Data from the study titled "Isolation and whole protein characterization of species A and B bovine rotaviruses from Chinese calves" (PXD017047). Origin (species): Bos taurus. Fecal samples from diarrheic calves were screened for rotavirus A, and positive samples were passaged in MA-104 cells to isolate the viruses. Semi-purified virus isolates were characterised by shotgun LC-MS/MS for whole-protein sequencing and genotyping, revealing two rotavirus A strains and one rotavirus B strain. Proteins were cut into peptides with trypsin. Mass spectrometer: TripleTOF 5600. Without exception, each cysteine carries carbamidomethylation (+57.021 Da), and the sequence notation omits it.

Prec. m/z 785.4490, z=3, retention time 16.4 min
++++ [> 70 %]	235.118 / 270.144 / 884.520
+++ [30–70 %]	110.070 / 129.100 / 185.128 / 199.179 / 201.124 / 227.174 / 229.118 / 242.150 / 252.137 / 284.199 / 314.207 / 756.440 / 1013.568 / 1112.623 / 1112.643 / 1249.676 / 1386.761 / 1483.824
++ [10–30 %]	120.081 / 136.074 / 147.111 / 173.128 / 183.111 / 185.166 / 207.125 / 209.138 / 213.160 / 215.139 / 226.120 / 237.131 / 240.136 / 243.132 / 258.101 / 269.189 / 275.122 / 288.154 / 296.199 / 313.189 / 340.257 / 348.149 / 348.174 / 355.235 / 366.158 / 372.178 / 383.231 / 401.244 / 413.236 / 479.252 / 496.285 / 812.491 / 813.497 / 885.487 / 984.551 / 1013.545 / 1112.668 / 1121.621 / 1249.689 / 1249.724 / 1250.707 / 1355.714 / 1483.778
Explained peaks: 147.111: y1+ +K, 884.520: y7+, 1013.568: y8+ +E, 1112.623: y9+ +V, 1249.689: y10+ +H, 1386.761: y11+ +H, 1483.824: y12+ +P, 201.124: b2+ +LS, 288.154: b3+ +S, 401.244: b4+ +L, 183.111: b2-H2O+, 270.144: b3-H2O+, 383.231: b4-H2O+, 173.128: a2+, 296.199: SLI-H2O internal, 314.207: SLI internal, 340.257: LII internal, 366.158: MPH internal, 372.178: PHH internal, 496.285: PLER internal, 110.070: immonium H
Possible peptides: {"LSSLIIIMPHHVEPLERLEK": 0.50, "LSSLIILMPHHVEPLERLEK": 0.50}
Precursor neutral mass: 2353.325 Da